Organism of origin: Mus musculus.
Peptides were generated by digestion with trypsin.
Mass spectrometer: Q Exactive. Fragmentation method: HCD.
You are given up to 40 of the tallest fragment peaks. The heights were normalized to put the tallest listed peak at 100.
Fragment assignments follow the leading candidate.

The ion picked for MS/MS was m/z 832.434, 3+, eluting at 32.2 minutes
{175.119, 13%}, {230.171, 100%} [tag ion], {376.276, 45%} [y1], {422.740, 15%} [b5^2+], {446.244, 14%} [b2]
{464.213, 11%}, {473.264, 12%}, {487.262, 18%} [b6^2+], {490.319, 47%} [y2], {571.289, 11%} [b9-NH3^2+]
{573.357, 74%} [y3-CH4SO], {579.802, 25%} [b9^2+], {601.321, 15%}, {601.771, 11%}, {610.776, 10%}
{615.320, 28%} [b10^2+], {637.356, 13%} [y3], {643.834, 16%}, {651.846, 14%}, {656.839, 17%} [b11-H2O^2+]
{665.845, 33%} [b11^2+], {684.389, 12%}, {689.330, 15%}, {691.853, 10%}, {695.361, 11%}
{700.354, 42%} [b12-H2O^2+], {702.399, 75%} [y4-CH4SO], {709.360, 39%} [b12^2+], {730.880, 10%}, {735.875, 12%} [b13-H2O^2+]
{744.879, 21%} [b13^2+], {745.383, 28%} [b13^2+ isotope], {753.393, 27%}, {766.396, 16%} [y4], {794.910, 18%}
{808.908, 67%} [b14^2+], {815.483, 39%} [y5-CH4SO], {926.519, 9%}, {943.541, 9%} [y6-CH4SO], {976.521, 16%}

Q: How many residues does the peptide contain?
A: Its length is 19 residues.

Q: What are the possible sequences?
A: (tmt)-SERLEEAGGATSAQIEM(ox)NK(tmt)
ID confidence: near certain, 99%
Not ruled out: none in contention

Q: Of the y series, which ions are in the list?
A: y1, y2, y3 and y4.

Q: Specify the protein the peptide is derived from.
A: Myosin-2 (Myh2, G3UW82), residues 1154 to 1172 (not unique: other genes encoding it, 2).